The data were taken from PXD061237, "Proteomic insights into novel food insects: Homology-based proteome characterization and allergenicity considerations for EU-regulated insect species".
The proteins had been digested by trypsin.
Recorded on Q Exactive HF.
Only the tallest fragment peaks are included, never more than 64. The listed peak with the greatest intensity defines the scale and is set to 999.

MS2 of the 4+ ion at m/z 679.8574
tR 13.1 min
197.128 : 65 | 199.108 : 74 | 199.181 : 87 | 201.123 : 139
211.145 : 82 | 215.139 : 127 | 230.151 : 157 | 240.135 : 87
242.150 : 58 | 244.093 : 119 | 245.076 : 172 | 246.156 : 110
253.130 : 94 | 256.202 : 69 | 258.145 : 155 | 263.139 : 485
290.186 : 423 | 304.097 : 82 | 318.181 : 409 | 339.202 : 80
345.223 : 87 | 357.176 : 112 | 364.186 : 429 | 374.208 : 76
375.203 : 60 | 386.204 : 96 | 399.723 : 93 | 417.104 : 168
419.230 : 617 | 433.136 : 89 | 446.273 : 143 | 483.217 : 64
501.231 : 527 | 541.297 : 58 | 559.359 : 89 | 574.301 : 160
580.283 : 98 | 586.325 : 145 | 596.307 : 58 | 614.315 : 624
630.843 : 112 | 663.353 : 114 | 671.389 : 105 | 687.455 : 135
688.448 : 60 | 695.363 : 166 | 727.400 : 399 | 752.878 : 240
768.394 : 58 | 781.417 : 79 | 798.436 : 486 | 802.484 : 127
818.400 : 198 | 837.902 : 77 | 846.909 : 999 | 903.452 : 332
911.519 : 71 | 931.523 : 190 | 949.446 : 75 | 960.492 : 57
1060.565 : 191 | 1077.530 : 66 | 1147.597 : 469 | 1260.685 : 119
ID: (cam)-SLQDIIAILGMDELSEEDKLTVAR [moderate, 70%]
Peak identities:
internal LT-H2O	197.128
internal LS	201.123
internal LT	215.139
a2	230.151
b2-H2O	240.135
internal LQ	242.150
internal QD	244.093
internal DE	245.076
y2	246.156
b2	258.145
internal GMD	304.097
y3	345.223
internal LQD	357.176
b3	386.204
internal GMDE	433.136
y4	446.273
b4-H2O	483.217
b4	501.231
y5	559.359
y10++	574.301
b5-H2O	596.307
b5	614.315
y11++	630.843
y6	687.455
y12++	695.363
b6	727.400
y13++	752.878
b7-NH3	781.417
b7	798.436
y7	802.484
y14++	818.400
y15-H2O++	837.902
y15++	846.909
y16++	903.452
b8	911.519
y8	931.523
y9	1060.565
y10	1147.597
y11	1260.685